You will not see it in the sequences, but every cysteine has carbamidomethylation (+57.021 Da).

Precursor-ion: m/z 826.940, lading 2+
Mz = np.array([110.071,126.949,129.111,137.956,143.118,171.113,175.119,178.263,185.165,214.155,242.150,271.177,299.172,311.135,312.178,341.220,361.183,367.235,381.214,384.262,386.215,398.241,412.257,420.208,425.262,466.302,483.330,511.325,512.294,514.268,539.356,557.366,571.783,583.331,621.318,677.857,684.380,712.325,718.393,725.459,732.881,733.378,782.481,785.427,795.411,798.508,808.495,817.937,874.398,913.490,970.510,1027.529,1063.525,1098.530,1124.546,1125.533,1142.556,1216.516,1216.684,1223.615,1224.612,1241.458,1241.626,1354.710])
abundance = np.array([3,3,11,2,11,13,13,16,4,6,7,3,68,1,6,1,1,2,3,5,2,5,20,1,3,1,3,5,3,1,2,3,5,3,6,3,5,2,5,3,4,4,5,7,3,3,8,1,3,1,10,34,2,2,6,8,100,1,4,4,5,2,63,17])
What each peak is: 175.119 y1+ +R | 312.178 y2+ +H | 425.262 y3+ +L | 512.294 y4+ +S | 583.331 y5+ +A | 684.380 y6+ +T | 785.427 y7+ +T | 913.490 y8+ +Q | 970.510 y9+ +G | 1027.529 y10+ +G | 514.268 y10++ | 1142.556 y11+ +N[Deamidated] | 571.783 y11++ | 1241.626 y12+ +V | 621.318 y12++ | 1354.710 y13+ +I | 677.857 y13++ | 171.113 b2+ +GL | 299.172 b3+ +Q | 412.257 b4+ +I | 511.325 b5+ +V | 1125.533 y11-NH3+ | 1223.615 y12-H2O+ | 732.881 y14-H2O++ | 733.378 y14-NH3++ | 143.118 a2+ | 271.177 a3+ | 384.262 a4+ | 483.330 a5+ | 817.937 parent-H2O++ | 214.155 LQ-CO internal | 242.150 LQ internal | 341.220 QIV internal | 110.071 imm H | 1224.612 y12-H2O+ isotope
Suggested sequence: GLQIVN[Deamidated]GGQTTASLHR - near certain
Mods: deamidation on N6; Molecular formula: C69H117N23O24; Intensity explained: 81%; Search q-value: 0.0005; Source protein: Hypothetical conserved protein (RHE_PF00104, Q2JZI9); Location: 304-319; Organism: Rhizobium etli

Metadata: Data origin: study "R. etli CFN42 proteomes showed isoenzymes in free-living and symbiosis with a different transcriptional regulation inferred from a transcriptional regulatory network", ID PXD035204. The sample comes from Rhizobium etli CFN 42. Sample details: strain: CFN42; material: free-living cells; setting: free-living culture; time: 6 h growth; medium: minimal medium with ammonium chloride and succinate. Digestion: trypsin. For these measurements the instrument was LTQ and fragmentation was done by HCD.